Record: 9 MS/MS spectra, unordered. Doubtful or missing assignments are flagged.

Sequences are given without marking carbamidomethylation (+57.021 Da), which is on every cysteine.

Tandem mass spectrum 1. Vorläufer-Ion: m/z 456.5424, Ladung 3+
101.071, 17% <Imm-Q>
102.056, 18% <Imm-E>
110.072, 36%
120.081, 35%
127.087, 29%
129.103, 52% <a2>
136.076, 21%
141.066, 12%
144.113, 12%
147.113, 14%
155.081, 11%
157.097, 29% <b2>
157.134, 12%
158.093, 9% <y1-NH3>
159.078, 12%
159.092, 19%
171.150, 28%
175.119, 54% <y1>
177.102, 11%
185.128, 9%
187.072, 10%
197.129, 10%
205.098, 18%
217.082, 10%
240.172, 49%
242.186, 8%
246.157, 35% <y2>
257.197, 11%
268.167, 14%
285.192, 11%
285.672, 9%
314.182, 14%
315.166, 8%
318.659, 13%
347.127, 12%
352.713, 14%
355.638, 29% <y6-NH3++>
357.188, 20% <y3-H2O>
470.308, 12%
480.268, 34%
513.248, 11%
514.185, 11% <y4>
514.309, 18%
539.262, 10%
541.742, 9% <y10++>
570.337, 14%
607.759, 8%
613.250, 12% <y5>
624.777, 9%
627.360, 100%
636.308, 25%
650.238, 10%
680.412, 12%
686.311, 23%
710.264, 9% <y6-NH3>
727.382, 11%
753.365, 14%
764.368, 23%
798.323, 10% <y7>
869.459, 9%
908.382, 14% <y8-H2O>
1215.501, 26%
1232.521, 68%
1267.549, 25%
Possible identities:
* VGEGVQANVDEAR with an aluminium ion in place of three protons (+23.958 Da) (unlocalised) [0.90]

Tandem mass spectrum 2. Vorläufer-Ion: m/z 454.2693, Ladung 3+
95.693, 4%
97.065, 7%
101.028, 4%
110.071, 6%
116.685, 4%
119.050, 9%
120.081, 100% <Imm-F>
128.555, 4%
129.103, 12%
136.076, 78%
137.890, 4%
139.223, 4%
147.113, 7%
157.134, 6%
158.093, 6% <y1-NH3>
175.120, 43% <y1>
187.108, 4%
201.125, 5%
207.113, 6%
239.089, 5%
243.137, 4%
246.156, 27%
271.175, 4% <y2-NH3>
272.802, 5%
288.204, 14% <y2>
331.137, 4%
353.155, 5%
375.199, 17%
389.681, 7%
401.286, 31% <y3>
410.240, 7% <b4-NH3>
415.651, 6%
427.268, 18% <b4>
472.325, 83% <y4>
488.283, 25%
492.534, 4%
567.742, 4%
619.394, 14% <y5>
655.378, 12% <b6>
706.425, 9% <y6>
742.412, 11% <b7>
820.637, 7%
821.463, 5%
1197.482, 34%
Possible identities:
* KGQLLN[+0.9840]SFALLR [0.99]
Precursor mass error: -1.0 ppm; Bond coverage: 7 of 11; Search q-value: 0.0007

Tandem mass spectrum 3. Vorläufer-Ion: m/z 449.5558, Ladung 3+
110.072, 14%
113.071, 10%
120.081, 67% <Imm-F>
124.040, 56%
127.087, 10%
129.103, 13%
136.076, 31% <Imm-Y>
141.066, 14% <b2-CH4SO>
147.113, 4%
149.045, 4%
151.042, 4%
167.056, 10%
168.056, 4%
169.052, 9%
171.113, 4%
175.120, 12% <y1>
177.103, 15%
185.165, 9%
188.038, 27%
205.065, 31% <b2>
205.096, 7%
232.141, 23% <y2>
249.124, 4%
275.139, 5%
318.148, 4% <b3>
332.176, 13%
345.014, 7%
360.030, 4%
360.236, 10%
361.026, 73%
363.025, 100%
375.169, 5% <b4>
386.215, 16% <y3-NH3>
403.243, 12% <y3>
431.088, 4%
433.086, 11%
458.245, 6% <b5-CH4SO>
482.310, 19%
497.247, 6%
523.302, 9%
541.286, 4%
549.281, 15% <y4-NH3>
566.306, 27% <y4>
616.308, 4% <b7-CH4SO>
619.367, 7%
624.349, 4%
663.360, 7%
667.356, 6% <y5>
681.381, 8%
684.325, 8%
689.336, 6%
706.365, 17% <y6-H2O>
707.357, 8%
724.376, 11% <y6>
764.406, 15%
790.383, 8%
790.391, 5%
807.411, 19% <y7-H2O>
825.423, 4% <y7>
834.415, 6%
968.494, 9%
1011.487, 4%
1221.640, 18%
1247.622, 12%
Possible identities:
* GM[+15.9949]LGFTGTYK[+43.0058]GR [0.90]
Precursor mass error: +0.5 ppm; Bond coverage: 10 of 11; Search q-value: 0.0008

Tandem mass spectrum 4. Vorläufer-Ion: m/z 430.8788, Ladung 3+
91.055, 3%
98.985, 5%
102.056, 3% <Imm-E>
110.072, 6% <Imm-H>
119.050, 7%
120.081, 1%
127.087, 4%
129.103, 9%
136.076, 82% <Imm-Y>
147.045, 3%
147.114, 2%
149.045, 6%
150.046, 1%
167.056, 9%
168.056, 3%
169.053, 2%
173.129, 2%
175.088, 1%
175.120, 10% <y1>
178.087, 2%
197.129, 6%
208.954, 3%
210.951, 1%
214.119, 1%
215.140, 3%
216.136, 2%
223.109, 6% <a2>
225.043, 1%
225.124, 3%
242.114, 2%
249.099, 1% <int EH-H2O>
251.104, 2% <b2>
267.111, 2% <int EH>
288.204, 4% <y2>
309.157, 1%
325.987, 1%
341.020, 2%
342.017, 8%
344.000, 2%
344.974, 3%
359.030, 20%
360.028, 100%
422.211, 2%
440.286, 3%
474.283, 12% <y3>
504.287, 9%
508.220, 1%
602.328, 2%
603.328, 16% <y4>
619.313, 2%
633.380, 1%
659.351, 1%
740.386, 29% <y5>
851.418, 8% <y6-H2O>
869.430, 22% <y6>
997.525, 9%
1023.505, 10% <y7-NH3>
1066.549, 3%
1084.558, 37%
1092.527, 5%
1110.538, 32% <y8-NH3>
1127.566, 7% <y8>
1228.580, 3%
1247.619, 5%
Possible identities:
* YSK[+43.0058]EHEWLR [0.90]
Precursor mass error: -0.6 ppm; Bond coverage: 8 of 8; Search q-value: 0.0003

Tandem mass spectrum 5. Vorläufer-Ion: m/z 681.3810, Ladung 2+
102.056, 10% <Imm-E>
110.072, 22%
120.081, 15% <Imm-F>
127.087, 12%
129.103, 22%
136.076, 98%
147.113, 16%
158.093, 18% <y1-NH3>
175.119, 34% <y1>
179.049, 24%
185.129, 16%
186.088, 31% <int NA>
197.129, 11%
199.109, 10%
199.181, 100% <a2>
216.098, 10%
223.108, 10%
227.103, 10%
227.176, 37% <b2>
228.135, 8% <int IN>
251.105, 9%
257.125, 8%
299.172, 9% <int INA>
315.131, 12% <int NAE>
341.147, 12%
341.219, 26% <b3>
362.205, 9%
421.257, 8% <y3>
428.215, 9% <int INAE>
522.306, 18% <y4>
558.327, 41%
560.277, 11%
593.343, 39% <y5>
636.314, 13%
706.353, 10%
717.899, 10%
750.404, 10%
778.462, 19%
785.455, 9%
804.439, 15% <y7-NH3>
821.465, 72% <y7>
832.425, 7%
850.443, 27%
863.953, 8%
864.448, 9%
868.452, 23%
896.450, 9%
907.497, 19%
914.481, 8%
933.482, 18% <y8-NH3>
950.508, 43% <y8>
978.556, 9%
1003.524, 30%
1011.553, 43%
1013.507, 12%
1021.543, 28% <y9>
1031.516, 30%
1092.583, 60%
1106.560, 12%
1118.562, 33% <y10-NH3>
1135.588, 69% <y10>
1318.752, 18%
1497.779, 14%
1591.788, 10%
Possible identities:
* LINAEGK[+43.0058]ATFVR [0.90]
Precursor mass error: +0.8 ppm; Bond coverage: 8 of 11; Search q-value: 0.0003

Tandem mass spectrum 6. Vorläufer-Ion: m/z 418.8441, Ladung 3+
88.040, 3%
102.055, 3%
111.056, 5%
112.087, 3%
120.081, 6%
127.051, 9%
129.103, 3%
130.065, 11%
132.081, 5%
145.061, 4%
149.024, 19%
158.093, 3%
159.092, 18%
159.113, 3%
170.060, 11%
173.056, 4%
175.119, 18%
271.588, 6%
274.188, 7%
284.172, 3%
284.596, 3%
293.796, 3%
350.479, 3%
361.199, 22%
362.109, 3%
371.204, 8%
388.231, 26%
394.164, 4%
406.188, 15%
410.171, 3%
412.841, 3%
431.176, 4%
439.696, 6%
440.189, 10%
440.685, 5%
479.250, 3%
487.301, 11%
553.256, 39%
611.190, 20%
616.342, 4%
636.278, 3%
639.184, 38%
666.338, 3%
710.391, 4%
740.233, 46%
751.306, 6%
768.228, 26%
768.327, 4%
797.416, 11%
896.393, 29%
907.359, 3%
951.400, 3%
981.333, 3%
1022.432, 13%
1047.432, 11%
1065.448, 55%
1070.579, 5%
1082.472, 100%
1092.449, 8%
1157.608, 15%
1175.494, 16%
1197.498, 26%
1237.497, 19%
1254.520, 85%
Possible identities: unassigned

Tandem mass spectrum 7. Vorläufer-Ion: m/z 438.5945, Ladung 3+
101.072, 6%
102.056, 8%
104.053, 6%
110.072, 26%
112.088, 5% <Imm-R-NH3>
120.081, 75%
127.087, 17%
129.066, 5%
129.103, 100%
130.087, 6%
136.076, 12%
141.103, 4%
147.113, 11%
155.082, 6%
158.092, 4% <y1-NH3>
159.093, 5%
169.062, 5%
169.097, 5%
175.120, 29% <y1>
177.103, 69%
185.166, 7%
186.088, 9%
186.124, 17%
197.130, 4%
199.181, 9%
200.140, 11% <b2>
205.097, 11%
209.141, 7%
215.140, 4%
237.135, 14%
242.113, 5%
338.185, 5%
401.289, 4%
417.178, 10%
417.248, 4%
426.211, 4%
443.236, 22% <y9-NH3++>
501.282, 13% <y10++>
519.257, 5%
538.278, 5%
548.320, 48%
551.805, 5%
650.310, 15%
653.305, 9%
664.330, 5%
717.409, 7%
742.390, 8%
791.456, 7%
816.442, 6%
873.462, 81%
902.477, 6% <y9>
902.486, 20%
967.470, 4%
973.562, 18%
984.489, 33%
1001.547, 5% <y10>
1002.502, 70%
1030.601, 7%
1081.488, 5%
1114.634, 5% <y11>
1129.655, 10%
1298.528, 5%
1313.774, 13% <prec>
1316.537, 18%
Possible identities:
* KALVTGAS[+27.9949]RGLGR [0.20]
* KALVT[+27.9949]GASRGLGR [0.15]

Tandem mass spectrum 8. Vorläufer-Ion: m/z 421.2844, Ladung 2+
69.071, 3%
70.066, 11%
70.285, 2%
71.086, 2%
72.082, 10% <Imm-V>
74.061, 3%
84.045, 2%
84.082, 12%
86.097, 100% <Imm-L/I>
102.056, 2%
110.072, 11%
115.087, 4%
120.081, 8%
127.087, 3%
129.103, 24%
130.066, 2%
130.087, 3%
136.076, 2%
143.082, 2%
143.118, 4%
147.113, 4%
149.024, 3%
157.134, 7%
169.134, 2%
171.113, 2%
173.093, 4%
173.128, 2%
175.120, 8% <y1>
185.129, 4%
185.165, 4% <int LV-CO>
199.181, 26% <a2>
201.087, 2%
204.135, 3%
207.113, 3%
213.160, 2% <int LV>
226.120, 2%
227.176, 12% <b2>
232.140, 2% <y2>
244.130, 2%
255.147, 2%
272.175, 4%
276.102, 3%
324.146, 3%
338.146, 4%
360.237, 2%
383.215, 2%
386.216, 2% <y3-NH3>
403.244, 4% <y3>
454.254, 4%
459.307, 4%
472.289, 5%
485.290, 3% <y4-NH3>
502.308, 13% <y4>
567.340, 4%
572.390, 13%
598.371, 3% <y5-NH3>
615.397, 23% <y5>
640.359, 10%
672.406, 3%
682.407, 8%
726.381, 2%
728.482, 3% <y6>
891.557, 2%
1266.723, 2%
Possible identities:
* LLLVK[+43.0058]GR [0.90]
Precursor mass error: -0.3 ppm; Bond coverage: 6 of 6; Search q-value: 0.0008

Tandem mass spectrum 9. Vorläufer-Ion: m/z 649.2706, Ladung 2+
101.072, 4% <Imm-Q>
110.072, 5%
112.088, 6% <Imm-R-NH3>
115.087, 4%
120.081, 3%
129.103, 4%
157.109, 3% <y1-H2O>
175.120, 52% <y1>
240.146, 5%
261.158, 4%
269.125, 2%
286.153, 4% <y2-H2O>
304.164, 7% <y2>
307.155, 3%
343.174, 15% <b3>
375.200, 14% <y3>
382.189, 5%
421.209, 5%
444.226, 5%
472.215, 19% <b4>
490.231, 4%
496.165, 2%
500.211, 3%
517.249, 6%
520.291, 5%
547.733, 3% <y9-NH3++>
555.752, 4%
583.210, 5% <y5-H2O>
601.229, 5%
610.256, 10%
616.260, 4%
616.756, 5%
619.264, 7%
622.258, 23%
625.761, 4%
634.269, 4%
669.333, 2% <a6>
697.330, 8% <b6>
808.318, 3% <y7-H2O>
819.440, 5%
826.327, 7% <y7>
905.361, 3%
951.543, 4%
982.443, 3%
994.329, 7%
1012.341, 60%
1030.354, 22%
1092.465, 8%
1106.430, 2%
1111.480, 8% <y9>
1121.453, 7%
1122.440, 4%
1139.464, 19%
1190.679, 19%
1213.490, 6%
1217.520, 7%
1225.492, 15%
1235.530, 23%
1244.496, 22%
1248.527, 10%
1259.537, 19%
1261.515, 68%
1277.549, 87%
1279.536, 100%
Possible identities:
* GEREPQSDAER plus an aluminium ion in place of three protons (+23.958 Da), site not determined [0.90]

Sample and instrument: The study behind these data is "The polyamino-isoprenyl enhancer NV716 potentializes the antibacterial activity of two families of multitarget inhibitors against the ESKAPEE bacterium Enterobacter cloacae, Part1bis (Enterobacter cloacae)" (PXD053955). The biological source of the sample is Enterobacter cloacae. Digestion of the proteins employed trypsin. MS instrument: Q Exactive Plus. Processing: isotope clusters collapsed and converted to charge 1; other peaks left as measured.